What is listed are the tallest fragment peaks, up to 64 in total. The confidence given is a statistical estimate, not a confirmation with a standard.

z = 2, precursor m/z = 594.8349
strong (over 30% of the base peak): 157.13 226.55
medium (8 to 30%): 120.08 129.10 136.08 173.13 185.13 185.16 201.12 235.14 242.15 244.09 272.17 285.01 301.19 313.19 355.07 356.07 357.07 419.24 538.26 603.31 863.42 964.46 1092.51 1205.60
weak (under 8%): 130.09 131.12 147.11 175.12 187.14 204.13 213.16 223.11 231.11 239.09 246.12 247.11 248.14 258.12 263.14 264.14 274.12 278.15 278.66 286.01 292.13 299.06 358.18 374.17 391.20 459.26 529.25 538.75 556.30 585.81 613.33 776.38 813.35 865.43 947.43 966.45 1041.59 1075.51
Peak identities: y1 +K = 147.11 | y2 +G = 204.13 | y3 +P = 301.19 | y5 +AS = 459.26 | y1-H2O = 129.10 | y1-NH3 = 130.09 | b2-H2O = 258.12 | b3-NH3 = 358.18 | a2 = 248.14 | immonium F = 120.08
Putative peptide: QFVELLASPGK - 0.90
Calculated monoisotopic mass: 1187.6550 Da
Precursor error: +0.2 ppm
Share of listed intensity explained: 14%
Bonds covered: 4 of 10
Measured neutral mass: 1187.655 Da
Likely co-fragmented peptide: AIQYVLQTSGYHFPR (3+), giving y1 = 175.12 | b2 = 185.13 | y2 = 272.17 | b3 = 313.19 | y3 = 419.24 | y6 = 776.38 | y7 = 863.42 | y8 = 964.46 | y10 = 1205.60

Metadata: Species: Fomitopsis pinicola. The digestion used trypsin. Instrument of acquisition: Orbitrap Exploris 480.